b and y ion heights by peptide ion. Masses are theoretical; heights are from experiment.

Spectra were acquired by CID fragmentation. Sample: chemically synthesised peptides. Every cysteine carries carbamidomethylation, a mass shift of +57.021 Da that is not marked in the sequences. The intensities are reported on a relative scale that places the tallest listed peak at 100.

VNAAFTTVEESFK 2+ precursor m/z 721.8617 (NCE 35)
214.119,"5" <b2>
285.156,"18" <b3>
294.181,"3" <y2>
356.193,"13" <b4>
381.213,"10" <y3>
420.211,"1" <y7^2>
503.261,"19" <b5>
510.256,"15" <y4>
544.269,"1" <y9^2>
579.787,"1" <y10^2>
604.309,"6" <b6>
615.306,"3" <y11^2>
639.298,"34" <y5>
672.328,"5" <y12^2>
705.357,"9" <b7>
738.367,"24" <y6>
804.425,"8" <b8>
839.415,"41" <y7>
933.468,"7" <b9>
940.462,"100" <y8>
1062.510,"7" <b10>
1087.531,"94" <y9>
1149.542,"2" <b11>
1158.568,"38" <y10>
1229.605,"37" <y11>
1296.611,"2" <b12>
1343.648,"1" <y12>

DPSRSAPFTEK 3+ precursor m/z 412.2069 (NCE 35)
147.113,"1" <y1>
189.105,"1" <y3^2>
213.087,"3" <b2>
228.614,"1" <b4^2>
262.639,"1" <y4^2>
272.130,"2" <b5^2>
276.155,"2" <y2>
307.648,"92" <b6^2>
311.166,"100" <y5^2>
346.684,"3" <y6^2>
356.175,"7" <b7^2>
377.203,"6" <y3>
390.200,"1" <y7^2>
429.709,"2" <b8^2>
456.220,"1" <b4>
468.251,"2" <y8^2>
480.233,"1" <b9^2>
511.767,"23" <y9^2>
524.271,"8" <y4>
543.252,"3" <b5>
544.754,"2" <b10^2>
560.293,"2" <y10^2>
614.289,"29" <b6>
621.324,"68" <y5>
692.361,"1" <y6>
711.342,"1" <b7>
779.393,"1" <y7>
858.410,"1" <b8>
959.458,"1" <b9>

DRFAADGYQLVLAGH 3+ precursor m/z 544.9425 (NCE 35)
156.077,"2" <y1>
199.113,"1" <y4^2>
210.106,"1" <b3^2>
213.098,"16" <y2>
248.648,"4" <y5^2>
272.135,"1" <b2>
281.143,"1" <b5^2>
284.135,"40" <y3>
305.190,"9" <y6^2>
338.656,"1" <b6^2>
367.167,"2" <b7^2>
369.219,"15" <y7^2>
397.219,"97" <y4>
419.204,"1" <b3>
448.698,"42" <b8^2>
450.751,"4" <y8^2>
479.261,"2" <y9^2>
490.241,"3" <b4>
496.288,"89" <y5>
512.728,"61" <b9^2>
536.775,"3" <y10^2>
561.278,"10" <b5>
569.270,"94" <b10^2>
572.293,"1" <y11^2>
607.812,"1" <y12^2>
609.372,"81" <y6>
618.804,"91" <b11^2>
675.346,"100" <b12^2>
676.305,"18" <b6>
710.865,"53" <b13^2>
733.326,"10" <b7>
737.430,"20" <y7>
739.375,"9" <b14^2>
759.397,"1" <y14^2>
896.390,"14" <b8>
900.494,"1" <y8>
957.515,"1" <y9>
1024.448,"12" <b9>
1072.542,"1" <y10>
1137.532,"4" <b10>
1236.601,"1" <b11>
1349.685,"1" <b12>
1477.743,"1" <b14>

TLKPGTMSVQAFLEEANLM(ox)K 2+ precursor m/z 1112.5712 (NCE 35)
343.234,"2" <b3>
407.232,"3" <y3>
440.287,"1" <b4>
497.308,"1" <b5>
521.275,"5" <y4>
522.281,"2" <b10^2>
591.297,"2" <y10^2>
592.312,"9" <y5>
598.356,"2" <b6>
631.334,"1" <b12^2>
655.326,"1" <y11^2>
721.355,"8" <y6>
729.396,"9" <b7>
752.397,"1" <b14^2>
813.897,"1" <y14^2>
816.428,"3" <b8>
816.919,"3" <b15^2>
850.398,"16" <y7>
864.421,"2" <y15^2>
909.459,"42" <b17^2>
915.497,"10" <b9>
941.458,"96" <y17^2>
963.482,"15" <y8>
966.001,"9" <b18^2>
1005.505,"79" <y18^2>
1039.518,"2" <b19^2>
1043.555,"11" <b10>
1114.593,"1" <b11>
1181.587,"26" <y10>
1261.661,"14" <b12>
1309.646,"24" <y11>
1374.745,"13" <b13>
1408.714,"12" <y12>
1495.746,"24" <y13>
1503.788,"14" <b14>
1626.787,"9" <y14>
1632.830,"13" <b15>
1703.867,"10" <b16>
1727.834,"5" <y15>
1784.856,"5" <y16>
1817.910,"44" <b17>
1881.908,"100" <y17>
1930.994,"9" <b18>

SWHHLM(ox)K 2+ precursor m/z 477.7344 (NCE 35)
147.113,"5" <y1>
272.649,"1" <y4^2>
274.119,"35" <b2>
294.148,"17" <y2>
331.164,"1" <b5^2>
341.179,"100" <y5^2>
404.682,"8" <b6^2>
407.232,"23" <y3>
411.178,"32" <b3>
434.218,"13" <y6^2>
544.291,"66" <y4>
548.236,"15" <b4>
661.320,"23" <b5>
681.350,"95" <y5>
808.356,"31" <b6>
867.429,"1" <y6>

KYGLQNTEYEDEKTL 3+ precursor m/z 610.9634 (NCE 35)
181.126,"1" <y3^2>
233.150,"5" <y2>
245.647,"1" <y4^2>
292.166,"3" <b2>
303.161,"2" <y5^2>
361.245,"10" <y3>
367.682,"4" <y6^2>
403.214,"10" <b7^2>
449.214,"42" <y7^2>
462.271,"12" <b4>
467.735,"23" <b8^2>
490.287,"20" <y4>
549.267,"14" <b9^2>
564.259,"6" <y9^2>
590.330,"24" <b5>
605.314,"8" <y5>
613.788,"1" <b10^2>
621.280,"3" <y10^2>
671.302,"17" <b11^2>
685.310,"6" <y11^2>
704.373,"8" <b6>
734.357,"39" <y6>
735.823,"25" <b12^2>
741.852,"2" <y12^2>
770.362,"5" <y13^2>
805.420,"11" <b7>
850.394,"100" <b14^2>
851.894,"66" <y14^2>
897.420,"44" <y7>
934.463,"26" <b8>
1026.463,"5" <y8>
1097.526,"5" <b9>
1127.510,"1" <y9>
1226.569,"1" <b10>
1241.553,"1" <y10>
1341.596,"1" <b11>
1369.612,"1" <y11>
1470.638,"2" <b12>

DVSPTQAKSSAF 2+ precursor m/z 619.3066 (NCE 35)
215.103,"6" <b2>
237.123,"4" <y2>
302.135,"11" <b3>
324.155,"1" <y3>
369.693,"1" <y7^2>
399.187,"1" <b4>
411.187,"4" <y4>
414.217,"2" <b8^2>
420.217,"2" <y8^2>
457.733,"1" <b9^2>
468.743,"61" <y9^2>
500.235,"2" <b5>
501.249,"1" <b10^2>
512.259,"100" <y10^2>
536.767,"44" <b11^2>
539.282,"10" <y5>
610.320,"40" <y6>
628.294,"2" <b6>
699.331,"7" <b7>
738.378,"4" <y7>
827.426,"4" <b8>
839.426,"2" <y8>
914.458,"3" <b9>
936.479,"37" <y9>
1001.490,"7" <b10>
1023.511,"22" <y10>
1072.527,"19" <b11>

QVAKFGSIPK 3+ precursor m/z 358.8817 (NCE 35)
122.586,"1" <y2^2>
147.113,"21" <y1>
179.128,"1" <y3^2>
214.137,"1" <b4^2>
222.644,"3" <y4^2>
228.134,"9" <b2>
244.166,"41" <y2>
251.155,"3" <y5^2>
287.671,"2" <b5^2>
299.171,"3" <b3>
316.182,"9" <b6^2>
324.689,"76" <y6^2>
357.250,"1" <y3>
388.737,"42" <y7^2>
416.240,"40" <b8^2>
424.255,"100" <y8^2>
427.266,"2" <b4>
444.282,"28" <y4>
464.766,"79" <b9^2>
473.790,"33" <y9^2>
501.303,"34" <y5>
574.335,"1" <b5>
631.356,"1" <b6>
648.372,"8" <y6>
718.388,"1" <b7>
776.466,"1" <y7>
831.472,"1" <b8>

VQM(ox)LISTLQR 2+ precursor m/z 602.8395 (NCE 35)
175.119,"7" <y1>
228.134,"38" <b2>
303.178,"18" <y2>
359.216,"3" <y6^2>
375.170,"32" <b3>
415.758,"1" <y7^2>
416.262,"19" <y3>
488.254,"57" <b4>
489.276,"32" <y8^2>
517.309,"41" <y4>
553.305,"41" <y9^2>
688.370,"32" <b6>
717.425,"53" <y6>
789.417,"11" <b7>
830.509,"52" <y7>
902.502,"18" <b8>
977.545,"100" <y8>
1030.560,"11" <b9>
1105.603,"3" <y9>

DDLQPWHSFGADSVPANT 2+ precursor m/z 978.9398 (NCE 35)
305.146,"1" <y3>
344.145,"1" <b3>
402.198,"64" <y4>
472.204,"2" <b4>
501.267,"2" <y5>
569.257,"1" <b5>
588.299,"1" <y6>
685.294,"2" <b12^2>
703.326,"3" <y7>
728.810,"1" <b13^2>
743.341,"4" <y14^2>
755.336,"2" <b6>
774.363,"2" <y8>
778.344,"4" <b14^2>
807.371,"3" <y15^2>
826.871,"3" <b15^2>
831.384,"4" <y9>
862.389,"4" <b16^2>
892.395,"3" <b7>
919.411,"24" <b17^2>
921.426,"2" <y17^2>
1065.485,"1" <y11>
1126.495,"5" <b9>
1183.517,"2" <b10>
1202.544,"1" <y12>
1254.554,"7" <b11>
1369.581,"6" <b12>
1388.623,"1" <y13>
1456.613,"3" <b13>
1485.676,"8" <y14>
1555.681,"100" <b14>
1613.734,"1" <y15>
1652.734,"1" <b15>
1723.771,"1" <b16>
1726.818,"1" <y16>
1837.814,"1" <b17>